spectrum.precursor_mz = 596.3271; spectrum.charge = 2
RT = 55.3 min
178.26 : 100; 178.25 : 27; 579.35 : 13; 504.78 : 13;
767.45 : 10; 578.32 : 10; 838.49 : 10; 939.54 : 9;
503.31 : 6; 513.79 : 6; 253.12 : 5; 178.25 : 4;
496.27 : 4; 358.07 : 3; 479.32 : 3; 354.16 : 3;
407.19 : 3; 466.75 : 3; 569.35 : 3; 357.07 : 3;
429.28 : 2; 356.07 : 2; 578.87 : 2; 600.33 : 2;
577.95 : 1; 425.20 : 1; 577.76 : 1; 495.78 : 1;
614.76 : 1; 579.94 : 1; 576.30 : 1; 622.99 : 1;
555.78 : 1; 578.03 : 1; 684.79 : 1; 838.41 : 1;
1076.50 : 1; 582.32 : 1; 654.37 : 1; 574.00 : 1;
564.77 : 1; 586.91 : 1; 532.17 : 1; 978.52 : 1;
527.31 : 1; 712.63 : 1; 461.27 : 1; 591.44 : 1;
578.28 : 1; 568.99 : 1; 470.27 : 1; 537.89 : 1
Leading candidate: GRVGNLGLATSF
Chance of being right: 0.99
Mods: none; Monoisotopic mass: 1190.6408 Da; Precursor mass error: -0.9 ppm; Measured neutral mass: 1190.640 Da; Order not fixed by the main ion series: G1-R2, V3-G7
Annotation: y2 at 253.12, y3 at 354.16, y4-H2O at 407.19, y4 at 425.20, b10-H2O^2+ at 461.27, b10^2+ at 470.27, b11-H2O^2+ at 504.78, b11^2+ at 513.79, b7 at 654.37, b8 at 767.45, b9 at 838.49, b10 at 939.54, y10 at 978.52

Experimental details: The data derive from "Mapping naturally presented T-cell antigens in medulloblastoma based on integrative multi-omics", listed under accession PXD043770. Taxonomy: Homo sapiens. Experimental condition: material: brain tumor tissue; clinical group: medulloblastoma; extract: HLA class I immunoprecipitation (W6/32). Note that the peptides were measured with no protease digestion. Instrument = Orbitrap Fusion Lumos; fragmentation = CID.